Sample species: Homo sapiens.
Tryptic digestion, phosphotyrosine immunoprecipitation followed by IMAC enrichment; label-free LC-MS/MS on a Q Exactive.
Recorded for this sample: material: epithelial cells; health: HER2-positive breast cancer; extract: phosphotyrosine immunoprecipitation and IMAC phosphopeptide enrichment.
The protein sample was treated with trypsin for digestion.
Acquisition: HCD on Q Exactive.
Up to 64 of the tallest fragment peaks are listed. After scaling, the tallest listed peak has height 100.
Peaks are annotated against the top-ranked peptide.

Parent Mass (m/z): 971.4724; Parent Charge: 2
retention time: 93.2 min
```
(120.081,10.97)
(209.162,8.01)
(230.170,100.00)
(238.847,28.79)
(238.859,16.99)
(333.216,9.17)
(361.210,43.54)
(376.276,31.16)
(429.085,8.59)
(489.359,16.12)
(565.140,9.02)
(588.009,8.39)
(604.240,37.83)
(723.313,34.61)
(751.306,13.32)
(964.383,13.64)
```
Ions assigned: y1 +K[+229.1629] 376.276 | y2 +I 489.359 | b1 +[+229.1629]-M 361.210 | b2 +Y[+79.9663] 604.240 | b3 +F 751.306 | a1 333.216 | a3 723.313 | Imm-F 120.081 | intact tag 230.170
Assignment: [+229.1629]-MY[+79.9663]FPDVEFDIK[+229.1629] (99%)
Mods: a TMT 6/10/11-plex tag on the N-terminus, phosphorylation on Y2 and a TMT 6/10/11-plex tag on K11
Elemental formula: C83[13C]8H135N14[15N]2O26PS
Calculated monoisotopic mass: 1940.9401 Da
Explained intensity: 76%
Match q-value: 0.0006
Source protein: Neuroblast differentiation-associated protein AHNAK (AHNAK, Q09666)
Protein positions: 5088-5098
Species: Homo sapiens
Neutral mass: 1940.930 Da